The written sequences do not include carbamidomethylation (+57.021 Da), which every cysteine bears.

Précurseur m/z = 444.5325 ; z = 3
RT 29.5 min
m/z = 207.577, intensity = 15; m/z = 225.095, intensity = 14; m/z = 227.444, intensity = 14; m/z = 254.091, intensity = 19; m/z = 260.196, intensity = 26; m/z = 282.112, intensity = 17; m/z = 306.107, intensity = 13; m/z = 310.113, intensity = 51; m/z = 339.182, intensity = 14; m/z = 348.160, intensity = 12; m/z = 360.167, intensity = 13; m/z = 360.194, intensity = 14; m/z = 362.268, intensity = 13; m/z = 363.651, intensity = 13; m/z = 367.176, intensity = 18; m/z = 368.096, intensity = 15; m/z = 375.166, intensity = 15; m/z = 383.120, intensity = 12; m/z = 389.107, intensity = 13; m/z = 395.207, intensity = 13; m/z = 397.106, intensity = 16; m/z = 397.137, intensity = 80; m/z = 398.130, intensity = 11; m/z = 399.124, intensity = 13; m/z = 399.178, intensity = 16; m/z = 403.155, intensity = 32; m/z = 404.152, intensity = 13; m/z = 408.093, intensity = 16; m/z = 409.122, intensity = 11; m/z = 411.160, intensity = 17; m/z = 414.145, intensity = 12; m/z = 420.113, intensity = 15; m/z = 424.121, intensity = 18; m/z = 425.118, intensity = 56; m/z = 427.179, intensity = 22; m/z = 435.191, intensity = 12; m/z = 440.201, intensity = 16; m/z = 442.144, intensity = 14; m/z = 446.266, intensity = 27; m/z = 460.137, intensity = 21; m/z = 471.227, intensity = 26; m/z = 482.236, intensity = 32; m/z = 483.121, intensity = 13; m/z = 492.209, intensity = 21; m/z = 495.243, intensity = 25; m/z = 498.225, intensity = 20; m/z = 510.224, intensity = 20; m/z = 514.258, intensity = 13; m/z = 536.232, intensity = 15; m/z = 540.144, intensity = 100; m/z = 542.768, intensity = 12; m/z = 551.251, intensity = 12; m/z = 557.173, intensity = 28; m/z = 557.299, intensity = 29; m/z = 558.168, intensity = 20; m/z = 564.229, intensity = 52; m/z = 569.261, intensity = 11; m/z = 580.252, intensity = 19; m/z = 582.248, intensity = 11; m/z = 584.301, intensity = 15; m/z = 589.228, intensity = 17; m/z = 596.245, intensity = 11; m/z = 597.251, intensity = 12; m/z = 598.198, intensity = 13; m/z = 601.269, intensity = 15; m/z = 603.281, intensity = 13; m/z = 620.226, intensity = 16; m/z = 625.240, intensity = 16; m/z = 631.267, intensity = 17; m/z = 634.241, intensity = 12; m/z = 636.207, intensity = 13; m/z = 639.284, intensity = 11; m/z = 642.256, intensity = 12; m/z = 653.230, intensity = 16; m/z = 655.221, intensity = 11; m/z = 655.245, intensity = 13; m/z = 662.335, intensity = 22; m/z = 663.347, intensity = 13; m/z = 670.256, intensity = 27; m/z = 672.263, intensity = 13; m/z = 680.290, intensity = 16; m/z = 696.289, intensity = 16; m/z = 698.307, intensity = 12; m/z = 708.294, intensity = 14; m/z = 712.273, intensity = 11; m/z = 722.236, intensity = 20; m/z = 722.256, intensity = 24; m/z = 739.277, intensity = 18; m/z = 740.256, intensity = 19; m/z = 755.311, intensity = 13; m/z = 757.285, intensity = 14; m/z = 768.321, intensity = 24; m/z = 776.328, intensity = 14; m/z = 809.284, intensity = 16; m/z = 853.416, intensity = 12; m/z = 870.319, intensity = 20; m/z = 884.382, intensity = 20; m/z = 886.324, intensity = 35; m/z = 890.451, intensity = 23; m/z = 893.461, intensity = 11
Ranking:
1. CSGHDLSEWLK - 0.90
Modifications: only the fixed ones
Elemental formula: C57H86N16O19S
Monoisotopic mass: 1330.5976 Da
Mass error: -16.4 ppm
Matched intensity: 16%
Cleavages seen: 8 of 10
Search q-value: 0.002
Explained peaks:
260.196	y2
442.144	b4
446.266	y3
514.258	y8++
542.768	y9++
557.173	b5
557.299	y4-H2O
642.256	a6
662.335	y5
670.256	b6
739.277	b7-H2O
757.285	b7
886.324	b8
890.451	y7

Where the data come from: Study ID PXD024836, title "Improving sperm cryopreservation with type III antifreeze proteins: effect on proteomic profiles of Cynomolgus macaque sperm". Conditions of this sample: organism: Macaca fascicularis; material: sperm. Digestion: trypsin. Measurements were performed with timsTOF Pro as the instrument.